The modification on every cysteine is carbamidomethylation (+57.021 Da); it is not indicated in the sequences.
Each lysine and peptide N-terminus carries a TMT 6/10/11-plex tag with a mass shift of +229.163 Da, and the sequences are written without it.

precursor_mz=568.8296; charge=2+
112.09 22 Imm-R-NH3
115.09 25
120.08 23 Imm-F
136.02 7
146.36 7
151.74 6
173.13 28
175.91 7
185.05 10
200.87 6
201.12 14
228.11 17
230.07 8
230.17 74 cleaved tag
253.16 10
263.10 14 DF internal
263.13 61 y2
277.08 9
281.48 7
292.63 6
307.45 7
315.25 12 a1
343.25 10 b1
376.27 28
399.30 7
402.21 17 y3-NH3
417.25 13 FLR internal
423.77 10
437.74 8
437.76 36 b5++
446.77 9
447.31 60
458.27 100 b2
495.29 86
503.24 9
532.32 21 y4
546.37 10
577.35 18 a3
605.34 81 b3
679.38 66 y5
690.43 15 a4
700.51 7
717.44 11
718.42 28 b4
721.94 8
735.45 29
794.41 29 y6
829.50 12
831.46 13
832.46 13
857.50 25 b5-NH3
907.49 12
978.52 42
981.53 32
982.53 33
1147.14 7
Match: LDFLRPF
Match confidence: strong, 95%
Other possibilities: -
Molecular formula: C53[13C]4H86N11[15N]O12; Precursor error: -12.9 ppm; Explained intensity: 52%; Bond coverage: 5 of 6; Source protein: Proteasome subunit beta type-7 (Psmb7, P70195); Protein positions: 226-232; Protein's organism: Mus musculus; Peptide ends: one end was not made by the enzyme; Residues whose order the peaks leave open: P6-F7

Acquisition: Source organism: Mus musculus. Conditions of this sample: run type: fraction series; material: striatum; mixed conditions: vehicle + L-dopa and sitagliptin + L-dopa; fraction: fraction 01. The proteins were cleaved with trypsin. Acquisition: HCD on Orbitrap Exploris 240.